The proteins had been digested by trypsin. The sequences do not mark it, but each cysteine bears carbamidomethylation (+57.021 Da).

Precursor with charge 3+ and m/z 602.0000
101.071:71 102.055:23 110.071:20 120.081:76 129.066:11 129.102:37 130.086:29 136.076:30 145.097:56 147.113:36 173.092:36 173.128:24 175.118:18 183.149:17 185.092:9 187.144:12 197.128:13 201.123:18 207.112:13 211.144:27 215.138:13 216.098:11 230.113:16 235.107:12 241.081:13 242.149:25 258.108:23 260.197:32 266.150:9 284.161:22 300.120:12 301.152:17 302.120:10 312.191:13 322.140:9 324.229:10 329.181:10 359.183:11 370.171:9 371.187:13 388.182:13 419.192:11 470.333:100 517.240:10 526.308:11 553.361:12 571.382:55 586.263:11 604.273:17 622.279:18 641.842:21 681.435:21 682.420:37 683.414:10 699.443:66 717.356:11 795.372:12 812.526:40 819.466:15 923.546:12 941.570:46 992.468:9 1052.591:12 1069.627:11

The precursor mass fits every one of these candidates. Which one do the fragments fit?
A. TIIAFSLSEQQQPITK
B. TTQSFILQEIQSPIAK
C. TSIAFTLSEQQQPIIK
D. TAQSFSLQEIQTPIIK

Candidate D.

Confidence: 0.99
Annotation: 101.071 imm(Q), 102.055 imm(E), 120.081 imm(F), 129.102 y1-H2O+, 130.086 y1-NH3+, 145.097 a2+, 147.113 y1+, 173.092 b2+, 173.128 internal SL-CO, 183.149 internal PI-CO, 187.144 y3++, 201.123 internal SL, 207.112 internal SF-CO, 211.144 internal PI, 216.098 internal QS, 230.113 internal QT, 235.107 internal SF, 242.149 internal LQ, 258.108 internal QE, 260.197 y2+, 301.152 b3+, 312.191 internal TPI, 322.140 internal SFS, 324.229 internal PII, 329.181 internal SLQ, 370.171 b4-H2O+, 388.182 b4+, 470.333 y4+, 517.240 b5-H2O+, 526.308 y9-H2O++, 571.382 y5+, 604.273 b6-H2O+, 622.279 b6+, 681.435 y6-H2O+, 682.420 y6-NH3+, 699.443 y6+, 717.356 b7-H2O+, 812.526 y7+, 941.570 y8+, 992.468 b9+, 1052.591 y9-NH3+, 1069.627 y9+